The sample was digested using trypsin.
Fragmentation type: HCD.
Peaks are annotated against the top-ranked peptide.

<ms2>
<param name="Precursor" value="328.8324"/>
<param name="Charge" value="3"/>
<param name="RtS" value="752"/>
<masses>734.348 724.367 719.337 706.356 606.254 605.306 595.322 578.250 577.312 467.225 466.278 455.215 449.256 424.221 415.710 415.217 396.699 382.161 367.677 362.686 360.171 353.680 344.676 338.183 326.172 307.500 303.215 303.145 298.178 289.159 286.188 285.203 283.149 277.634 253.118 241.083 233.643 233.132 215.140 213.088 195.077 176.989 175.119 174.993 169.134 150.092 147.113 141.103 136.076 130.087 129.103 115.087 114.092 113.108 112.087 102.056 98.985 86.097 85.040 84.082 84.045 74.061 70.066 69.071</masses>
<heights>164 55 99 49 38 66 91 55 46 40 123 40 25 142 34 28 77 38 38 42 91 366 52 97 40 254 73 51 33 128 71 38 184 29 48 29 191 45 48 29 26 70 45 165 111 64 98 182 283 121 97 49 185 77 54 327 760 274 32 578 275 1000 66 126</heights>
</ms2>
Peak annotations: 147.11 -> y1 +K, 74.06 -> y1²⁺, 303.22 -> y2 +R, 466.28 -> y3 +Y, 233.64 -> y3²⁺, 595.32 -> y4 +E, 724.37 -> y5 +E, 362.69 -> y5²⁺, 129.10 -> y1-H2O, 130.09 -> y1-NH3, 285.20 -> y2-H2O, 286.19 -> y2-NH3, 449.26 -> y3-NH3, 577.31 -> y4-H2O, 289.16 -> y4-H2O²⁺, 706.36 -> y5-H2O, 353.68 -> y5-H2O²⁺, 326.17 -> b3-CH4SO, 455.22 -> b4-CH4SO, 233.13 -> a2, 307.50 -> p-CH4SO³⁺, 84.05 -> Imm-E-H2O, 84.08 -> Imm-K-NH3, 86.10 -> Imm-L/I, 102.06 -> Imm-E, 112.09 -> Imm-R-NH3, 136.08 -> Imm-Y
Best candidate: M(+15.99)LEEYRK 99%
Modified residues: oxidation on M1; Molecular formula: C42H69N11O14S; Monoisotopic mass: 983.4746 Da; Explained intensity: 58%; Bonds covered: 5 of 6; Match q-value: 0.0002; Observed mass: 983.475 Da; Order taken from the database: M1-L2